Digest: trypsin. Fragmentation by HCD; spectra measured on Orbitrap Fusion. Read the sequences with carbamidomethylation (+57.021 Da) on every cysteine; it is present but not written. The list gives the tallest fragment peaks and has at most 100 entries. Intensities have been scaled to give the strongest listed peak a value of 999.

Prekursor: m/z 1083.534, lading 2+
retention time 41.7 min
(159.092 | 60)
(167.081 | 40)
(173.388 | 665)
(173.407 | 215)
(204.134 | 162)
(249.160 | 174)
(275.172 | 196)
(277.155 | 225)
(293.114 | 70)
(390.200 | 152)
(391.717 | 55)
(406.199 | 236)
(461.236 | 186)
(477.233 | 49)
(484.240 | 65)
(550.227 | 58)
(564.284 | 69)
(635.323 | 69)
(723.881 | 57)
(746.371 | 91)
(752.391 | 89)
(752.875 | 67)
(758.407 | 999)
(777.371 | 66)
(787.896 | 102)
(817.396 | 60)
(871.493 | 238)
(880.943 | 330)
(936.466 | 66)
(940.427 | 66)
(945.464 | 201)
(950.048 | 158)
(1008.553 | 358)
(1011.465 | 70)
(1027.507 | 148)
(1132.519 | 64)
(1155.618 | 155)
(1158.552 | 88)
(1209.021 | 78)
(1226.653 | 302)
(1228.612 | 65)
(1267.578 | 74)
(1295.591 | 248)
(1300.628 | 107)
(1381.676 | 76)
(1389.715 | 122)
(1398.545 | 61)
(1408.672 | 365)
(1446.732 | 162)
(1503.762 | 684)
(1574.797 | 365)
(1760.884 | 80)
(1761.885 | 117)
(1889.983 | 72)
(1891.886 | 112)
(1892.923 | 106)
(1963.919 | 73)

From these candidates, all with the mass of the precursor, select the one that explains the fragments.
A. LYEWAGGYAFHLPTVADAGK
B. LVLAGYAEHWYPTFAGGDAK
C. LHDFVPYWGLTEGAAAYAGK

A (LYEWAGGYAFHLPTVADAGK). In terms of matched b and y ions, the counts are 27 for A, 1 for B and 4 for C.

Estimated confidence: secure
Peak annotations: 758.407 is y8 | 1503.762 is y15 | 1408.672 is b12 | 1574.797 is y16 | 1008.553 is y10 | 880.943 is y17^2 | 1226.653 is y12 | 1295.591 is b11 | 871.493 is y9 | 406.199 is b3 | 277.155 is b2 | 945.464 is y18^2 | 275.172 is y3 | 461.236 is y5 | 249.160 is a2 | 1446.732 is y14 | 204.134 is y2 | 1155.618 is y11 | 390.200 is y4 | 1389.715 is y13 | 1761.885 is y17 13C | 1891.886 is b17 | 787.896 is y16^2 | 752.391 is y15^2 | 1760.884 is y17 | 293.114 is internal-YE | 1011.465 is b9 | 777.371 is b7 | 936.466 is y18-18^2 | 940.427 is b8 | 484.240 is internal-PTVAD | 159.092 is imm. W | 723.881 is y14^2